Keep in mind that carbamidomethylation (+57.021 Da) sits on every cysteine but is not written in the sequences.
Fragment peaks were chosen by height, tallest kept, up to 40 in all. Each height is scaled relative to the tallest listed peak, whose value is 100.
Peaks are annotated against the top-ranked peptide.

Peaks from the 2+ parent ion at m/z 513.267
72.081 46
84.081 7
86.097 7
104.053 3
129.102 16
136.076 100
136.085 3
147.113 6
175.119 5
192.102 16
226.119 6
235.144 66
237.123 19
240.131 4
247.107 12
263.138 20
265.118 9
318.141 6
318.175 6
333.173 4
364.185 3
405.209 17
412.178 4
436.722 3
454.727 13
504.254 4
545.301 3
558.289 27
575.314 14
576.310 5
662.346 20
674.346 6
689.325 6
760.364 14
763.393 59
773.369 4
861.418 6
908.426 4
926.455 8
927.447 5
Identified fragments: 147.11: y1, 318.18: y3, 405.21: y4, 575.31: y6, 662.35: y7, 763.39: y8, 926.46: y9, 263.14: b2, 364.19: b3, 129.10: y1-H2O, 558.29: y6-NH3, 454.73: y9-H2O²⁺, 235.14: a2, 237.12: internal YT-CO, 247.11: internal YT-H2O, 265.12: internal YT, 72.08: imm. V, 84.08: imm. K-NH3, 86.10: imm. L/I, 136.08: imm. Y
Top hit: VYTSGISGNK (0.99)
Protein: SH3 domain-binding glutamic acid-rich protein (NEZAVI_LOCUS3126, A0A9P0E4P1)
Protein's organism: Nezara viridula
Precursor neutral mass: 1024.519 Da
Order not shown by the fragments: G5-I6, G8-N9

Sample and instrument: The sample was prepared from Nezara viridula. Recorded for this sample: material: salivary glands; sex and stage: mature female; extract: soluble protein extract, trypsin digest. Proteins were cut into peptides with trypsin. The data come from Q Exactive Plus.